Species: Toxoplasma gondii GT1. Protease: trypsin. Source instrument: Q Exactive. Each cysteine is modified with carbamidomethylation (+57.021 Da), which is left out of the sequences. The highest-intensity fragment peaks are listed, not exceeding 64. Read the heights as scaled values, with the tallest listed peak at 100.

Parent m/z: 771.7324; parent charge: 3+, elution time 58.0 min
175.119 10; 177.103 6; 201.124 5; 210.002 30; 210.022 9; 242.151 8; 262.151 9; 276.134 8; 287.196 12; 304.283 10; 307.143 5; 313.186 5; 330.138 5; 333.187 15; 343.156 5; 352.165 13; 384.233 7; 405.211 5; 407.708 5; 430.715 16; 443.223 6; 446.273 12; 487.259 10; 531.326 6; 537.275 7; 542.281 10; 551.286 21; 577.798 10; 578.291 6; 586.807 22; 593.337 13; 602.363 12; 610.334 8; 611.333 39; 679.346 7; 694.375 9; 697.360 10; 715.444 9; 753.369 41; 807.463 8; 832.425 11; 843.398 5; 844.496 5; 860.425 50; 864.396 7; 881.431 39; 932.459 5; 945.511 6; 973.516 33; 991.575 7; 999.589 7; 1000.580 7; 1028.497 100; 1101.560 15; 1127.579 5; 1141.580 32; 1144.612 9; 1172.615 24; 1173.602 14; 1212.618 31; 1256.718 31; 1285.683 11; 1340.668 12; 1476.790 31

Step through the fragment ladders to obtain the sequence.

Neutral mass 2312.175 Da (precursor m/z 771.7324, 3+).

y series, C-terminal residue first, counted from water plus a proton (19.018):
y1 175.119: +156.101 = R
y2 262.151: +87.032 = S
y3 333.187: +71.036 = A
y4 446.273: +113.086 = L/I
y5 593.337: +147.064 = F
y6 753.369: +160.032 = C(+57.02)
y7 881.431: +128.062 = Q
y8 1028.497: +147.066 = F
y9 1141.580: +113.083 = L/I
y10 1212.618: +71.038 = A
y11 1340.668: +128.050 = Q
Going from the last y ion to the whole peptide (MH+): 972.51 = a gap, left open

Reading from the N-terminal end, the b series starts at a proton (1.007):
b ion 384.233: +383.226 = a gap, left open
b ion 610.334: +226.101 = possibly E + P
b ion 697.360: +87.026 = S
b ion 860.425: +163.065 = Y
b ion 973.516: +113.091 = L/I
b ion 1101.560: +128.044 = Q
b ion 1172.615: +71.055 = A
b ion 1285.683: +113.068 = L/I

So far the sequence reads [383.226 Da][226.101 Da]SYLQALFQCFLASR, with masses in place of the unread parts. Each L may be isoleucine.

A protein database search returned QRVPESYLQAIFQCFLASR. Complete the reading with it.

383.226: QRV, 383.228 by calculation
226.101: PE, 226.095 by calculation
Whole peptide: calculated 2312.174 Da, measured 2312.175.

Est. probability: 0.99
Annotation: y8 = 1028.497, b7 = 860.425, y6 = 753.369, y7 = 881.431, b8 = 973.516, y9 = 1141.580, y10 = 1212.618, b10 = 1172.615, b10++ = 586.807, b9++ = 551.286, b7++ = 430.715, y3 = 333.187, b9 = 1101.560, y5 = 593.337, y11 = 1340.668, y4 = 446.273, b11 = 1285.683, a7 = 832.425, b10-H2O++ = 577.798, y1 = 175.119, b6 = 697.360, b8++ = 487.259, b9-H2O++ = 542.281, a10 = 1144.612, y2 = 262.151, int FQ = 276.134, b5 = 610.334, int LQ = 242.151, y7-NH3 = 864.396, b6-H2O = 679.346, b3 = 384.233, a8 = 945.511, b10-NH3++ = 578.291, int LQA = 313.186, b7-NH3 = 843.398, int YLQ = 405.211